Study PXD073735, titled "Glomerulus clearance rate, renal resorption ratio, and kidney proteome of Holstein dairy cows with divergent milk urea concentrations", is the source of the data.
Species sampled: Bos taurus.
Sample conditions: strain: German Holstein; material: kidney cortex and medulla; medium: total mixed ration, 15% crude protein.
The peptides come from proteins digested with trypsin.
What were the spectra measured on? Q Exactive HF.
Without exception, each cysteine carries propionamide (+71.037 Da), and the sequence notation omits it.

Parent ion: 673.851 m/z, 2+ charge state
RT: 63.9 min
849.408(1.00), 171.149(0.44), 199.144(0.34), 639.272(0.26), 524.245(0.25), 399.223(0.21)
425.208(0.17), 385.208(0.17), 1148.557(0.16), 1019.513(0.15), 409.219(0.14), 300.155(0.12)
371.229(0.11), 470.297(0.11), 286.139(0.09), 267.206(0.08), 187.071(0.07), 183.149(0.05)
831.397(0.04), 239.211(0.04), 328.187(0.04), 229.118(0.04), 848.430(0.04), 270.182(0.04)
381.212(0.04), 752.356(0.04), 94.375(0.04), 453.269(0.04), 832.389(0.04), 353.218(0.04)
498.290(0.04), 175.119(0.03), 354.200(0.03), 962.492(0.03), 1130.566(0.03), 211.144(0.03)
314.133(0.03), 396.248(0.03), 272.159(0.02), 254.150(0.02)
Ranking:
1. VVEGLPIN(+0.98)DFSR (near certain, 99%)
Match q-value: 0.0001; Taxon: Bos taurus; Precursor neutral mass: 1345.687 Da
Assigned peaks: 171.15 = a2, 175.12 = y1, 183.15 = int LP-28, 187.07 = int EG, 199.14 = b2, 211.14 = int LP, 229.12 = int VE, 286.14 = int VEG, 300.16 = int EGL, 328.19 = b3, 385.21 = b4, 399.22 = int VEGL, 409.22 = y3, 425.21 = y7^2+, 470.30 = a5, 498.29 = b5, 524.25 = y4, 639.27 = y5, 752.36 = y6, 831.40 = y7-18, 832.39 = y7-17, 849.41 = y7, 962.49 = y8, 1019.51 = y9, 1148.56 = y10